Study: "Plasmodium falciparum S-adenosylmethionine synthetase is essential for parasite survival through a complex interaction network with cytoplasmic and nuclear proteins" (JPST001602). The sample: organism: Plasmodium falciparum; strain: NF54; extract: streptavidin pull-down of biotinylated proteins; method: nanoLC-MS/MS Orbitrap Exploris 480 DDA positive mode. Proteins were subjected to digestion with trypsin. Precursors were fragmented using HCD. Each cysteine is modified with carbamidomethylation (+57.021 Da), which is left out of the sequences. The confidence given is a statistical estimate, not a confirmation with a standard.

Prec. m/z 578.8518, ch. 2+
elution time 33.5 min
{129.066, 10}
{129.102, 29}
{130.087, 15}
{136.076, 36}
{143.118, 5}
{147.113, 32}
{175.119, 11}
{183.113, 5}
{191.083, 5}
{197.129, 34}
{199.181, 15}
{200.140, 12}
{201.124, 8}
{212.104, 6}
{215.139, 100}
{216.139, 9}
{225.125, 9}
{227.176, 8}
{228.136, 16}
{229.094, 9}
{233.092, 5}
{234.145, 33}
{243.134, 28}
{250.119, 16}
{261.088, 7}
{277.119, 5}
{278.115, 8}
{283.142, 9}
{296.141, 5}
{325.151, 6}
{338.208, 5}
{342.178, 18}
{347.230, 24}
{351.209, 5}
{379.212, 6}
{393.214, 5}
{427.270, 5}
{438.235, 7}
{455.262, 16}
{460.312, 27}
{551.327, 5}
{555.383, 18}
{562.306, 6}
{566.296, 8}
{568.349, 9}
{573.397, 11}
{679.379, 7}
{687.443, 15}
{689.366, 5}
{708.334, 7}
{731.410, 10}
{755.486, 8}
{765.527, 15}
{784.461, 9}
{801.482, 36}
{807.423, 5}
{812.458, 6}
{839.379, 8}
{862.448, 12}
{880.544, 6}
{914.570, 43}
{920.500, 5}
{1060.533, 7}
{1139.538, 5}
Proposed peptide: EILNNILLSK
Confidence: almost certain
Mods: none
Elemental formula: C52H93N13O16
Calculated mass: 1155.6863 Da
Bonds covered: 8 of 9
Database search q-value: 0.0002
Measured neutral mass: 1155.689 Da
Identified fragments:
{129.066, 10} "?"
{129.102, 29} "y1-H2O+"
{130.087, 15} "y1-NH3+"
{136.076, 36} "?"
{143.118, 5} "?"
{147.113, 32} "y1+"
{175.119, 11} "?"
{183.113, 5} "int. LS-H2O"
{191.083, 5} "?"
{197.129, 34} "?"
{199.181, 15} "int. IL-CO"
{200.140, 12} "int. LN-CO"
{201.124, 8} "int. LS"
{212.104, 6} "?"
{215.139, 100} "a2+"
{216.139, 9} "?"
{225.125, 9} "b2-H2O+"
{227.176, 8} "int. IL"
{228.136, 16} "int. LN"
{229.094, 9} "int. NN"
{233.092, 5} "?"
{234.145, 33} "y2+"
{243.134, 28} "b2+"
{250.119, 16} "?"
{261.088, 7} "?"
{277.119, 5} "?"
{278.115, 8} "?"
{283.142, 9} "?"
{296.141, 5} "?"
{325.151, 6} "?"
{338.208, 5} "b3-H2O+"
{342.178, 18} "int. LNN"
{347.230, 24} "y3+"
{351.209, 5} "?"
{379.212, 6} "?"
{393.214, 5} "?"
{427.270, 5} "?"
{438.235, 7} "?"
{455.262, 16} "int. ILNN"
{460.312, 27} "y4+"
{551.327, 5} "?"
{555.383, 18} "y5-H2O+"
{562.306, 6} "?"
{566.296, 8} "b5-H2O+"
{568.349, 9} "?"
{573.397, 11} "y5+"
{679.379, 7} "b6-H2O+"
{687.443, 15} "y6+"
{689.366, 5} "?"
{708.334, 7} "?"
{731.410, 10} "?"
{755.486, 8} "?"
{765.527, 15} "?"
{784.461, 9} "y7-NH3+"
{801.482, 36} "y7+"
{807.423, 5} "?"
{812.458, 6} "?"
{839.379, 8} "?"
{862.448, 12} "?"
{880.544, 6} "?"
{914.570, 43} "y8+"
{920.500, 5} "?"
{1060.533, 7} "?"
{1139.538, 5} "?"